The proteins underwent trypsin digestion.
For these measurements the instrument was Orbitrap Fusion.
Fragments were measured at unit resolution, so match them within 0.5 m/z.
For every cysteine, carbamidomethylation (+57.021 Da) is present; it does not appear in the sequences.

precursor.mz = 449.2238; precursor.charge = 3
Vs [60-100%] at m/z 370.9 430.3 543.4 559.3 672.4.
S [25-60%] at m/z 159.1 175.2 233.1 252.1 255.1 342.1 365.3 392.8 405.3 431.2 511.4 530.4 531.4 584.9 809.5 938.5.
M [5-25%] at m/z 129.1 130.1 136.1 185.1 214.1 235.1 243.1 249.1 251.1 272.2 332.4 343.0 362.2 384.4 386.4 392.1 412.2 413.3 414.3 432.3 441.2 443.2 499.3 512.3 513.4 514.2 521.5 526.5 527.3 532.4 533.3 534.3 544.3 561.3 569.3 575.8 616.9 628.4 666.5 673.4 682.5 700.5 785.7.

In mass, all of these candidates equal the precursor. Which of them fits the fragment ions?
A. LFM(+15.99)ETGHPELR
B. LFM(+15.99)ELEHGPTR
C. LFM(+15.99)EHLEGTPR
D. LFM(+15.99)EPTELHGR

C

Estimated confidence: 99%
Peaks accounted for: 175.2 (y(1)); 272.2 (y(2)); 430.3 (y(4)); 559.3 (y(5)); 672.4 (y(6)); 809.5 (y(7)); 405.3 (y(7)^2); 938.5 (y(8)); 543.4 (y(9)^2); 616.9 (y(10)^2); 412.2 (y(4)-H2O); 413.3 (y(4)-NH3); 233.1 (a(2)); 673.4 (y(6) isotope)